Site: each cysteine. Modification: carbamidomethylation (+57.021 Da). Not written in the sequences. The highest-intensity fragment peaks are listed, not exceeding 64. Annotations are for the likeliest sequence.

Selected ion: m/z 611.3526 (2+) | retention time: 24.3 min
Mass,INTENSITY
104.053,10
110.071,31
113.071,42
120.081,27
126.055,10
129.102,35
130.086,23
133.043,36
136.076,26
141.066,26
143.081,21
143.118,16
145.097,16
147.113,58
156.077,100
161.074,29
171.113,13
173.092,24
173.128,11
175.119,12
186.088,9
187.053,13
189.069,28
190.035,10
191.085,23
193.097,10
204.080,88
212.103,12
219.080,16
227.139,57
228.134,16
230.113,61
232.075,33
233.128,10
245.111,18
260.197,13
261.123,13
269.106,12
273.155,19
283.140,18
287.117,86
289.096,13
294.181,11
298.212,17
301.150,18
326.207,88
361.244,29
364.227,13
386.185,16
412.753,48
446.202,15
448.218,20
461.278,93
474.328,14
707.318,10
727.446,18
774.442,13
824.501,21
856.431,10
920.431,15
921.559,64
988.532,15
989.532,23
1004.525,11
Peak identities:
175.119: y1 +R
727.446: y7
364.227: y7++
824.501: y8 +P
412.753: y8++
921.559: y9 +P
461.278: y9++
173.092: b2 +TA
230.113: b3 +G
301.150: b4 +A
212.103: b3-H2O
283.140: b4-H2O
145.097: a2
273.155: a4
298.212: int. AII
Peptide call: TAGAPPPAAIISR
Est. probability: 0.99
Next best: none in contention
Theoretical neutral mass: 1220.6877 Da | Error: +2.4 ppm | Cleavages seen: 6 of 12 | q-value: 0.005 | Peptide ends: one end was not made by the enzyme

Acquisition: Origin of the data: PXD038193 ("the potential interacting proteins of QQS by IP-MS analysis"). Sample source (organism): Arabidopsis thaliana. Recorded for this sample: material: anthers; time: flower stage 12-15; genotype: wild type; extract: anti-FLAG immunoprecipitation. Proteins were subjected to digestion with trypsin. The mass spectrometer used was LTQ, with HCD as the fragmentation method.